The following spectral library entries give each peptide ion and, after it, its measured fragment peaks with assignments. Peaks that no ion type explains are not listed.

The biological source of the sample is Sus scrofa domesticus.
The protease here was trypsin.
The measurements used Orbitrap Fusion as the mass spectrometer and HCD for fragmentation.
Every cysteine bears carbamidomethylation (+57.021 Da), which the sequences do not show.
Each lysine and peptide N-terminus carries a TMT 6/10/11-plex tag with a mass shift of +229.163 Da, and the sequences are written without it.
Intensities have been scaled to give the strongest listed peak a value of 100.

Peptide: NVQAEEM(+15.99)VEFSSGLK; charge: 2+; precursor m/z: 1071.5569
230.170 <100> tag ion
344.213 <20> b1
376.275 <83> y1
415.287 <12> a2
443.283 <9> b2
489.360 <15> y2
571.339 <16> b3
633.414 <10> y4
642.376 <9> b4
1039.559 <59> p-CH4SO^2
1062.556 <10> p-H2O^2
Confidence: high

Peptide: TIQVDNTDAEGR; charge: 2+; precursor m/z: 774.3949
158.092 <17> y1-NH3
175.118 <31> y1
215.114 <16> y2-NH3
230.170 <69> tag ion
232.140 <73> y2
303.223 <29> a1
331.217 <72> b1
416.306 <17> a2
432.220 <100> y4
444.301 <31> b2
544.364 <8> a3
572.360 <57> b3
671.429 <23> b4
745.314 <8> y7-NH3
762.336 <68> y7
765.391 <14> p-H2O^2
765.886 <24> p-NH3^2
786.454 <53> b5
877.364 <16> y8
900.496 <13> b6
976.431 <12> y9
1001.545 <8> b7
1087.466 <14> y10-NH3
1104.489 <20> y10
1116.571 <33> b8
1217.572 <20> y11
1316.653 <10> b10
Confidence: high

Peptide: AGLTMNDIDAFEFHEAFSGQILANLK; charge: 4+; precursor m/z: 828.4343
110.071 <17> imm(H)
120.080 <20> imm(F)
186.087 <8> int. GQ
230.076 <7> int. ND
230.170 <33> tag ion
376.275 <100> y1
414.177 <8> int. EFH
471.312 <21> b3
489.359 <39> y2
554.351 <8> b4-H2O
572.360 <29> b4
586.376 <11> y3-NH3
603.402 <71> y3
657.412 <18> y4-NH3
674.438 <81> y4
703.400 <20> b5
787.523 <35> y5
817.443 <8> b6
896.433 <16> b14^2
932.469 <47> b7
960.952 <28> b15^2
961.453 <42> b15^2+i
996.470 <24> b16^2
996.973 <34> b16^2+i
1045.549 <11> b8
1070.004 <10> b17^2
1142.030 <7> b19^2
1160.579 <11> b9
1206.056 <15> b20^2
1231.620 <9> b10
Confidence: high